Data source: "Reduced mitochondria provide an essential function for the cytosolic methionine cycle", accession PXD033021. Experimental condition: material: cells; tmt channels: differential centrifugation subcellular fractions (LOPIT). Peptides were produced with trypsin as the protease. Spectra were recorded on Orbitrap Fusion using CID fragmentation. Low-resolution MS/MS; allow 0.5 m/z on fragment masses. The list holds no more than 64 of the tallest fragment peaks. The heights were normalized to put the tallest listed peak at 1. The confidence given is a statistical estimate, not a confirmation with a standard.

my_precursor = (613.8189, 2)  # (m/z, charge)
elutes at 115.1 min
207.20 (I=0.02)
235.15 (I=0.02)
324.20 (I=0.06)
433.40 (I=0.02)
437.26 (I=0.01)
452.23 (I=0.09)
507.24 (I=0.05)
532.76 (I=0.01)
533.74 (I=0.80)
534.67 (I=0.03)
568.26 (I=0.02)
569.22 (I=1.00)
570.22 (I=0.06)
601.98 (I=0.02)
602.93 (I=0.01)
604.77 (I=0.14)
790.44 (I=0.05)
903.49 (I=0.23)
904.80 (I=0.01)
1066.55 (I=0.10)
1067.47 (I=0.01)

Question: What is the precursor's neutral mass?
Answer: In daltons, 1225.623, from (m/z − 1.00728) × 2.

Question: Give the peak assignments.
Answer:
* 324.20 = y3
* 437.26 = y4
* 568.26 = y5
* 604.77 = p-H2O 2+
* 790.44 = b5
* 903.49 = b6
* 1066.55 = b7
* 1067.47 = b7 isotope

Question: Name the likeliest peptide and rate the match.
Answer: [TMT6plex]-VTDNMLYAA
How sure: secure, 99%
Other candidates: none close

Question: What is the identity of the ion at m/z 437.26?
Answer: The signal at m/z 437.26 is annotated y4: the last 4 residues (LYAA), charge 1+.